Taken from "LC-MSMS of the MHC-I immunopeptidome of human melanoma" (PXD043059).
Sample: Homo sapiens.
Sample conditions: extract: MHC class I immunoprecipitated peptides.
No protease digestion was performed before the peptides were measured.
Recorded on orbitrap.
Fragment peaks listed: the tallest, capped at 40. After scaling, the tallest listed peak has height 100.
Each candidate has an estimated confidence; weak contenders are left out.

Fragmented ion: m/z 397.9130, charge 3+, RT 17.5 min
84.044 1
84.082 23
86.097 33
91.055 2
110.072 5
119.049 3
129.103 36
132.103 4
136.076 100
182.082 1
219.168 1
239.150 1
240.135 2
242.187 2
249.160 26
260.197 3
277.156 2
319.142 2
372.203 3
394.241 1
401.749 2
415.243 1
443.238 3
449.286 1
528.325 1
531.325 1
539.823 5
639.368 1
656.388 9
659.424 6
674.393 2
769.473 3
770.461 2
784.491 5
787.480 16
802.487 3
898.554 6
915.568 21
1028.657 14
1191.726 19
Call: YLKQKRDKL
Confidence: confident, 99%
Intensity explained: 77%; Backbone bonds with an ion: 7 of 8; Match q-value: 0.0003; Protein: Cilia- and flagella-associated protein 36 (CFAP36, Q96G28); Residues: 275-283; Organism: Homo sapiens; Residues whose order the peaks leave open: R6-D7
Identified fragments: 136.076: Imm-Y, 86.097: Imm-L/I, 249.160: a2, 84.082: Imm-K-NH3, 915.568: y7, 1191.726: parent, 787.480: y6, 1028.657: y8, 659.424: y5, 898.554: y7-NH3, 132.103: y1, 769.473: y6-H2O, 260.197: y2, 770.461: y6-NH3, 242.187: y2-H2O, 277.156: b2, 531.325: y4, 528.325: int(KRDK), 394.241: y6²⁺, 84.044: Imm-Q-NH3, 449.286: y7-H2O²⁺